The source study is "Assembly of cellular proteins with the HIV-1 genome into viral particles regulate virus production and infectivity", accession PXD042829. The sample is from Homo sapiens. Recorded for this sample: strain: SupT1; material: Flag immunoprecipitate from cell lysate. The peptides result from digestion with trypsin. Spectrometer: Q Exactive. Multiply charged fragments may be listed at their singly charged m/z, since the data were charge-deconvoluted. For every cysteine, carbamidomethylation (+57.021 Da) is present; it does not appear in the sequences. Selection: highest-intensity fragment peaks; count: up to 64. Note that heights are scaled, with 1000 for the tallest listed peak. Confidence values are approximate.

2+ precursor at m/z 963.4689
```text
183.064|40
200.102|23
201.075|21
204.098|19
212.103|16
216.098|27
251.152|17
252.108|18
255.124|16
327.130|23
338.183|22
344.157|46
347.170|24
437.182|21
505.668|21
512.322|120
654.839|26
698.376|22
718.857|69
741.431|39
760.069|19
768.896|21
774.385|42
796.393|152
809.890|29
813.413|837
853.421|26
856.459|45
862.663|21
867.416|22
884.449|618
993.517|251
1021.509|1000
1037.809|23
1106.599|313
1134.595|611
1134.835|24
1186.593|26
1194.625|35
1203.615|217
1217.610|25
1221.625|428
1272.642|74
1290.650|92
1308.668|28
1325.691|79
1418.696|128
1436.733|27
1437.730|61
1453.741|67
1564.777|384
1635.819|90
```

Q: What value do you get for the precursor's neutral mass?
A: 1924.923 Da, calculated as (m/z − 1.00728) × 2.

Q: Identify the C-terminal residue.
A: The residue is glutamine (Q).

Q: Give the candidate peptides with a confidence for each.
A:
1. RLLEGEDAHLSSQQASGQ [99%]

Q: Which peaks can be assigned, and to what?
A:
1021.509,b9
813.413,b7
884.449,b8
1134.595,b10
1221.625,b11
1564.777,b14
1106.599,a10
993.517,a9
1203.615,b11-H2O
796.393,b7-NH3
1418.696,b13-H2O
512.322,b4
1290.650,b12-H2O
1635.819,b15
718.857,b13++
344.157,y4-H2O
856.459,a8
774.385,b14-NH3++
809.890,b15-NH3++
1308.668,b12
216.098,int SQ
1436.733,b13
654.839,b12++
853.421,b16-NH3++
200.102,int QA
867.416,b8-NH3
698.376,b6
338.183,int HLS
204.098,y2
251.152,int HL

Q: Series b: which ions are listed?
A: b4, b6, b7, b8, b9, b10, b11, b12, b13, b14 and b15.